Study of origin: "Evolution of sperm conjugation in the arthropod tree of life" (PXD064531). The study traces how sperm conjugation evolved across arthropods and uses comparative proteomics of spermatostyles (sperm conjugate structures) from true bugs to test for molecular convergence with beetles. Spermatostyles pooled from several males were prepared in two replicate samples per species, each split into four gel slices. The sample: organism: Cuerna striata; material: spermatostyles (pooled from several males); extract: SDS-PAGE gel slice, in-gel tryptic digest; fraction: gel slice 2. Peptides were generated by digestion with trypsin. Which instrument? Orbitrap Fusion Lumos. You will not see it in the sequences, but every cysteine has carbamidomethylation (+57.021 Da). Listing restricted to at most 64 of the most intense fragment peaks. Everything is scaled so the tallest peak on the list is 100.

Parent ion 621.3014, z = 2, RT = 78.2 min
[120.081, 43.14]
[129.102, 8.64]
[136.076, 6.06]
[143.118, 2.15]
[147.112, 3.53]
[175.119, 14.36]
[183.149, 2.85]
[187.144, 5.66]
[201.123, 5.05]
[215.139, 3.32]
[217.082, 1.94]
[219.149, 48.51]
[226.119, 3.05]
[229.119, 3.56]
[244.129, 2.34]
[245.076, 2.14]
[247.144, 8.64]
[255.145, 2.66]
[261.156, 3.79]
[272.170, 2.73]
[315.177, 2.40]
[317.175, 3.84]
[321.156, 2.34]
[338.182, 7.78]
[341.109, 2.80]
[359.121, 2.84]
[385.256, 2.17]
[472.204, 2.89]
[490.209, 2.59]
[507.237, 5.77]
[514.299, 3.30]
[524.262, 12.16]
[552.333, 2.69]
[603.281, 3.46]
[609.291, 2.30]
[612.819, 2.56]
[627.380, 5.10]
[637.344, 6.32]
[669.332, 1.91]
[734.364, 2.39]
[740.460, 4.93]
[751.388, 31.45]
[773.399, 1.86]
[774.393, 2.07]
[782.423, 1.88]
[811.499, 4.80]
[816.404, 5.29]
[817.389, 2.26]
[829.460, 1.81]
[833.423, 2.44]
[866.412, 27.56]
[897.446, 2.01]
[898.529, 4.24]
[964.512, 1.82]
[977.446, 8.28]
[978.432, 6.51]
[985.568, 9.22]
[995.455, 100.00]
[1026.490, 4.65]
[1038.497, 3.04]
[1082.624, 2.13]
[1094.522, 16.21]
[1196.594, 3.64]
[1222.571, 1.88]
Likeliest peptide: FVEDNLWYR (99%)
Modified residues: none
Molecular formula: C59H80N14O16
Calculated monoisotopic mass: 1240.5877 Da
Mass error: +0.5 ppm
Share of listed intensity explained: 73%
Bond coverage: 8 of 8
Source protein: Staphylococcal nuclease domain-containing protein 1 (g.22034, A0A1B6EL67)
Location: 735-743
Order not shown by the fragments: none
Annotation: 120.081 [imm(F)]; 136.076 [imm(Y)]; 175.119 [y1]; 201.123 [int. VE-CO]; 217.082 [int. ED-CO]; 219.149 [a2]; 229.119 [int. VE]; 245.076 [int. ED]; 247.144 [b2]; 321.156 [y2-NH3]; 338.182 [y2]; 341.109 [int. EDN-H2O]; 359.121 [int. EDN]; 472.204 [int. EDNL]; 507.237 [y3-NH3]; 524.262 [y3]; 637.344 [y4]; 734.364 [y5-NH3]; 751.388 [y5]; 866.412 [y6]; 977.446 [y7-H2O]; 978.432 [y7-NH3]; 995.455 [y7]; 1094.522 [y8]